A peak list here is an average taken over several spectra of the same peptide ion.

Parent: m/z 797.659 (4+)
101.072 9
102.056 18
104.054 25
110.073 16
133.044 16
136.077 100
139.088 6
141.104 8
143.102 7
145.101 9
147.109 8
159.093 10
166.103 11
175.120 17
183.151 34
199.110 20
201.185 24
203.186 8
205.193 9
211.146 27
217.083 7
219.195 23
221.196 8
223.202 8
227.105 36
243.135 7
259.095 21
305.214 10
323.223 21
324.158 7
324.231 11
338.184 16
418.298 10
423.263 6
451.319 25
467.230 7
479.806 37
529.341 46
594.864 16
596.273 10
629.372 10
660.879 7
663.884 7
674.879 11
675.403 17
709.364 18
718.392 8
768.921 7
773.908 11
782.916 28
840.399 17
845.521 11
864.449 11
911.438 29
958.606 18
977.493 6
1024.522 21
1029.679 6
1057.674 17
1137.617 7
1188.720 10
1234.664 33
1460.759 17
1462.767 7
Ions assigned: Imm-E at 102.056; Imm-M at 104.054; Imm-C(cam) at 133.044; Imm-Y at 136.077; y1 at 175.120; PL-CO internal at 183.151; PE-CO internal at 199.110; PL internal at 211.146; SE internal at 217.083; PE internal at 227.105; LE internal at 243.135; EE internal at 259.095; cleaved tag at 305.214; PEP internal at 324.158; PLL internal at 324.231; y2 at 338.184; b5^2 at 423.263; y3 at 467.230; b6^2 at 479.806; b7^2 at 529.341; b8^2 at 594.864; y4 at 596.273; b9^2 at 674.879; y5 at 709.364; b10^2 at 718.392; b11-H2O^2 at 773.908; b11^2 at 782.916; y6 at 840.399; b5 at 845.521; b12^2 at 864.449; y7 at 911.438; b6 at 958.606; b14^2 at 977.493; y8 at 1024.522; a7 at 1029.679; b7 at 1057.674; y9 at 1137.617; b8 at 1188.720; y10 at 1234.664; y12 at 1460.759
Peptide matches: {"[iTRAQ8plex]-RVDGLLVMC[Carbamidomethyl]SEYPEPLLAMLEEYR": "99%"}
Formula: C134[13C]7H227N34[15N]O42S3; Theoretical neutral mass: 3186.6070 Da; Matched intensity: 74%; Bond coverage: 18 of 23; Taxon: Escherichia coli

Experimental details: Source species: Escherichia coli. The spectra were recorded with HCD fragmentation.